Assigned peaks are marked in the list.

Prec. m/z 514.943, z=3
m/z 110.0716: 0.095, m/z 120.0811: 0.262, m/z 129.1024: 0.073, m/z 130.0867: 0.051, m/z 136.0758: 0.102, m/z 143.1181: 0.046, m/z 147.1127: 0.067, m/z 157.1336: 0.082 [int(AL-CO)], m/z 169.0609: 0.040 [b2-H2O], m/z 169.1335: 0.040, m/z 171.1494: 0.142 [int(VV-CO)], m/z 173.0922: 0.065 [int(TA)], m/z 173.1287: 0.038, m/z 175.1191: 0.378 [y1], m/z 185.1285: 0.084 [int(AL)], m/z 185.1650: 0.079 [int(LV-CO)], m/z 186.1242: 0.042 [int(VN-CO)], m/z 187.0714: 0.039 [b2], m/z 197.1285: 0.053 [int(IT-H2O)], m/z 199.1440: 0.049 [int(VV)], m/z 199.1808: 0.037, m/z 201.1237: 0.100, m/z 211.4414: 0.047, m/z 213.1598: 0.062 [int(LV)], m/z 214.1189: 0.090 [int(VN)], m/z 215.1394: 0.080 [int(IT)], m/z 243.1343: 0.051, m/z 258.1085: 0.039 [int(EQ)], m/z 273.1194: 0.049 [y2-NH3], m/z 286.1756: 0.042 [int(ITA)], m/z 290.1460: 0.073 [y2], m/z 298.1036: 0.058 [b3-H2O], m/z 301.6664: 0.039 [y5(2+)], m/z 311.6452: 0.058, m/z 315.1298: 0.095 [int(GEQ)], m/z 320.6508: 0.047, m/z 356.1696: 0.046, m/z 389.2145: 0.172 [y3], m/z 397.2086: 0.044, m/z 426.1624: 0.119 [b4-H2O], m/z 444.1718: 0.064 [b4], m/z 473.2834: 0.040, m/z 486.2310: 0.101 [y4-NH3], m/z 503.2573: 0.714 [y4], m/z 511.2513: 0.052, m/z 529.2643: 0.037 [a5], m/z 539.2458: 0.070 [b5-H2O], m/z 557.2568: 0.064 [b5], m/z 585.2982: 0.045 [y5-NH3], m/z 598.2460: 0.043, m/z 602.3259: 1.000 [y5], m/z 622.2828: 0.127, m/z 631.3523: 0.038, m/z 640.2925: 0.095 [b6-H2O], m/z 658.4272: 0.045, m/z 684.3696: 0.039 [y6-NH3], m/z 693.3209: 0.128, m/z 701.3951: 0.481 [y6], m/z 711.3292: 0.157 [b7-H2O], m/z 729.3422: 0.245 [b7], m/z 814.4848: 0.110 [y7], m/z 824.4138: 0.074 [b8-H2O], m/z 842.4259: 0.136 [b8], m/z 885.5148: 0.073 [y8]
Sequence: EGEQITALVVNVDR, probability 0.99
Bond coverage: 11 of 13
Protein: 30S ribosomal protein S1 (rpsA, Q0KDH6)
Protein positions: 502-515
Protein's organism: Cupriavidus necator
Observed mass: 1541.807 Da

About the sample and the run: Biological source: Cupriavidus necator H16. Sample conditions: strain: H16 (DSM 428); genome: GCA_000009285.2; material: whole cells; setting: chemostat steady state; medium: minimal medium, ammonium limitation (fructose carbon source); dilution rate: 0.25 per hour. The protease used was trypsin. Acquisition details: instrument Q Exactive HF, fragmentation HCD.